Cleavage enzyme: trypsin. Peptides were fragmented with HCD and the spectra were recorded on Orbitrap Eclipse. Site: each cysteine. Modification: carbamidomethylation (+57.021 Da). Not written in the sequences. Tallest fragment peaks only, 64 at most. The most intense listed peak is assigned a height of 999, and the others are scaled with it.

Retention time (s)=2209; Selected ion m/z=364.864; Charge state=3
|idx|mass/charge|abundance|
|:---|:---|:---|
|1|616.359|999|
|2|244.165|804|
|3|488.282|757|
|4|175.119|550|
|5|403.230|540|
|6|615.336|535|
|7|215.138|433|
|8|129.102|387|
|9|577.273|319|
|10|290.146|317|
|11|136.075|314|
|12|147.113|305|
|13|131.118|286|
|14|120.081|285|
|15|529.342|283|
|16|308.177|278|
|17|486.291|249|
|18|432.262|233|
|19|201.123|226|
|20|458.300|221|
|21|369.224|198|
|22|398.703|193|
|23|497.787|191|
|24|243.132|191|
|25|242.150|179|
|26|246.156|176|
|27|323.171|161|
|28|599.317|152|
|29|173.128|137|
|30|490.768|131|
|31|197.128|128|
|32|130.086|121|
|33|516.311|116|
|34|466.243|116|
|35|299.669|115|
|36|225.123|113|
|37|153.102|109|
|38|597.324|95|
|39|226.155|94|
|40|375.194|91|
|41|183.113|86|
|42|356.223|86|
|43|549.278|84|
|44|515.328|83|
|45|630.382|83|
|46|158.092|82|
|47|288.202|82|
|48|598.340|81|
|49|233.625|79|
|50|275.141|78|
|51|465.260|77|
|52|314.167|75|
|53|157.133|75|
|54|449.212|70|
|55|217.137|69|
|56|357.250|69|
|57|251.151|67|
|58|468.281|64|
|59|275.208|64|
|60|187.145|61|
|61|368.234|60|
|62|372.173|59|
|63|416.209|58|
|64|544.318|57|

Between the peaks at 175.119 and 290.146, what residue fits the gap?
Observed 115.027, residue mass 115.027, matched to aspartate (D).

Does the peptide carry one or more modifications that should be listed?
No reportable modification.

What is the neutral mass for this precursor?
It comes to 1091.570 Da, via (m/z − 1.00728) × 3.

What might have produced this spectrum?
1. YREQLLDR (near certain)

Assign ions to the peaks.
175.119 = y1; 290.146 = y2; 403.230 = y3; 516.311 = y4; 465.260 = y7^2; 449.212 = b3; 577.273 = b4; 158.092 = y1-NH3; 549.278 = a4; 136.075 = imm. Y

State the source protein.
Charged multivesicular body protein 6 isoform X2 (Chmp6, A0A8C2N1A5), residues 69 to 76; number of other genes with the same peptide: 1.

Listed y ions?
y1, y2, y3, y4 and y7.